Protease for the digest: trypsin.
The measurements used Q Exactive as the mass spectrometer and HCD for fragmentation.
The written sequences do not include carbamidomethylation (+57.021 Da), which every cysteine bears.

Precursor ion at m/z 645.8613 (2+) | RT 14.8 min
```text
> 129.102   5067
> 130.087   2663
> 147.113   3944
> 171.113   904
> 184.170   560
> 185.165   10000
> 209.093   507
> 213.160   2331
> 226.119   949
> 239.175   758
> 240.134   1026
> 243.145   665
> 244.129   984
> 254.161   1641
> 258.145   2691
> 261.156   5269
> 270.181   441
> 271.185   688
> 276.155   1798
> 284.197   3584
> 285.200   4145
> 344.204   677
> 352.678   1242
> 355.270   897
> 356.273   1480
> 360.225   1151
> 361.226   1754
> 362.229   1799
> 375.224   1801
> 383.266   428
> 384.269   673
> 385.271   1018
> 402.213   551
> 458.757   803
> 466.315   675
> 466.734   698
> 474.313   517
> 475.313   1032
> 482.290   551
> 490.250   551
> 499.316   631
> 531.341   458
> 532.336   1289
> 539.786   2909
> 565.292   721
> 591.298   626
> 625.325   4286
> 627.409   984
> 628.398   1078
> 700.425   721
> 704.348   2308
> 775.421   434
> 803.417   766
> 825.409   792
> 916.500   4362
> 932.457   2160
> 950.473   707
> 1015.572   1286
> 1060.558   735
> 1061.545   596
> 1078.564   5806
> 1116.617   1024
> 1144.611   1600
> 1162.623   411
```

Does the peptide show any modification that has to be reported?
No, none.

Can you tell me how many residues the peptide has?
Its length is 11 residues.

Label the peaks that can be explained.
147.11	y1
276.16	y2
375.22	y3
490.25	y4
591.30	y5
825.41	y7
1078.56	y9
539.79	y9 2+
213.16	b2
466.32	b4
700.43	b6
916.50	b8
458.76	b8 2+
1015.57	b9
1144.61	b10
129.10	y1-H2O
130.09	y1-NH3
258.15	y2-H2O
1060.56	y9-H2O
1061.55	y9-NH3
185.17	a2
1116.62	a10
254.16	internal-PR
704.35	internal-PRPHTD

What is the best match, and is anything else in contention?
VIPRPHTDVEK, probability 0.99